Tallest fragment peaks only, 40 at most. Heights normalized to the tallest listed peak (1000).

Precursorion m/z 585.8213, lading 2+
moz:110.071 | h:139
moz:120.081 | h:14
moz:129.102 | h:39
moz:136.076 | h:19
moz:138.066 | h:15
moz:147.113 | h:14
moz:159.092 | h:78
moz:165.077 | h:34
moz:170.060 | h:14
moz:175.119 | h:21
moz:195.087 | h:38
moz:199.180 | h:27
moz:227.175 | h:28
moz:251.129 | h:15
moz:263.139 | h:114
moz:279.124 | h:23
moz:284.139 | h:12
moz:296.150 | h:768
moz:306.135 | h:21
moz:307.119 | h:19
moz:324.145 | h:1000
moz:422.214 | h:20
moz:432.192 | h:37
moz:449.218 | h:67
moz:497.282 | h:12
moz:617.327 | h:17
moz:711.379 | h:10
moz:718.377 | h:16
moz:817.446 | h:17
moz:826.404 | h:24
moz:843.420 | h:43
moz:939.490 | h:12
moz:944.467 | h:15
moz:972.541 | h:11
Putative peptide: LLTPEEVVDR (very likely, 90%)
PTMs: none | Calculated monoisotopic mass: 1169.6292 Da | Intensity explained: 6% | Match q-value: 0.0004 | Protein: Guanylyl cyclase-activating protein 2 (GUCA1B, P51177) | Location: 143-152 | Measured neutral mass: 1169.628 Da
Peak identities: 175.119 is y(1); 617.327 is y(5); 843.420 is y(7); 422.214 is y(7) 2+; 944.467 is y(8); 227.175 is b(2); 199.180 is a(2)

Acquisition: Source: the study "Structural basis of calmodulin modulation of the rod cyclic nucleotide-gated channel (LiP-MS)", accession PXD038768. In terms of species, the sample is from Bos taurus. Experimental condition: material: rod outer segment membranes. Digestion: trypsin. Measured on Orbitrap Exploris 480 (HCD).